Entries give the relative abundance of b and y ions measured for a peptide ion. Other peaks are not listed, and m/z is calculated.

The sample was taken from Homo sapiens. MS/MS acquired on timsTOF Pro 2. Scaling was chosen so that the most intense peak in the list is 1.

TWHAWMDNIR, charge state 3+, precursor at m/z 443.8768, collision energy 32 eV
402.246[0.56] [y3]
425.193[0.34] [b3]
496.230[0.24] [b4]
517.273[0.36] [y4]
521.748[1.00] [y8(2+)]
648.313[0.53] [y5]
834.393[0.59] [y6]
905.430[0.30] [y7]
1042.489[0.14] [y8]

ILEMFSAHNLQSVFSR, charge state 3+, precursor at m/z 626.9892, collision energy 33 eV
409.219[0.32] [y3]
465.231[0.29] [b8(2+)]
508.288[0.47] [y4]
544.286[0.89] [y9(2+)]
579.804[0.40] [y10(2+)]
595.320[0.86] [y5]
623.320[1.00] [y11(2+)]
696.855[0.61] [y12(2+)]
723.378[0.81] [y6]
762.375[0.42] [y13(2+)]
809.408[0.27] [b14(2+)]
826.896[0.56] [y14(2+)]
836.462[0.26] [y7]
883.438[0.92] [y15(2+)]
950.505[0.24] [y8]
1087.564[0.12] [y9]
1158.601[0.37] [y10]
1245.633[0.08] [y11]
1392.702[0.24] [y12]

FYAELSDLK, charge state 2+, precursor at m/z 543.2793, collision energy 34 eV
260.197[0.79] [y2]
311.139[0.73] [b2]
382.176[0.32] [b3]
462.256[0.90] [y4]
511.219[0.21] [b4]
575.340[1.00] [y5]
704.383[0.40] [y6]
775.420[0.73] [y7]
938.483[0.35] [y8]
939.446[0.16] [b8]

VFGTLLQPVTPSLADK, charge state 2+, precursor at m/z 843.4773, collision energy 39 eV
247.144[0.54] [b2]
262.140[1.00] [y2]
304.166[0.40] [b3]
333.177[0.32] [y3]
405.213[0.25] [b4]
446.261[0.17] [y4]
518.297[0.45] [b5]
630.346[0.07] [y6]
631.381[0.54] [b6]
731.393[0.28] [y7]
759.440[0.35] [b7]
830.462[0.76] [y8]
927.515[0.65] [y9]
955.561[0.18] [b9]
1055.573[0.33] [y10]
1056.609[0.35] [b10]
1168.657[0.40] [y11]
1281.741[0.34] [y12]
1439.810[0.13] [y14]

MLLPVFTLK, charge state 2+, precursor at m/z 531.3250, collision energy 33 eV
245.132[1.00] [b2]
361.245[0.31] [y3]
508.313[0.90] [y4]
607.381[0.56] [y5]
704.434[0.86] [y6]
930.602[0.40] [y8]

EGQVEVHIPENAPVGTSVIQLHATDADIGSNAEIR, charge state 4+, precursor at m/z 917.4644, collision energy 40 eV
414.198[0.50] [b4]
616.799[0.61] [b11(2+)]
642.309[0.51] [b6]
652.318[0.92] [b12(2+)]
746.379[0.47] [y7]
779.368[0.09] [b7]
892.452[0.43] [b8]
912.466[1.00] [y17(2+)]
962.000[0.44] [y18(2+)]
979.005[0.45] [b19(2+)]
1005.516[0.84] [y19(2+)]
1045.527[0.36] [y10]
1084.551[0.09] [y21(2+)]
1118.548[0.83] [b10]
1134.085[0.33] [y22(2+)]
1182.611[0.43] [y23(2+)]
1232.591[0.30] [b11]
1303.628[0.55] [b12]
1311.661[0.24] [b25(2+)]
1332.639[0.28] [y13]
1388.199[0.76] [y27(2+)]

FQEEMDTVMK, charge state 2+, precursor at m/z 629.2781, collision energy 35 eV
276.134[0.53] [b2]
278.153[0.18] [y2]
377.222[0.29] [y3]
405.177[0.48] [b3]
478.269[0.65] [y4]
534.219[0.15] [b4]
593.296[0.56] [y5]
724.337[0.43] [y6]
853.379[0.45] [y7]
982.422[1.00] [y8]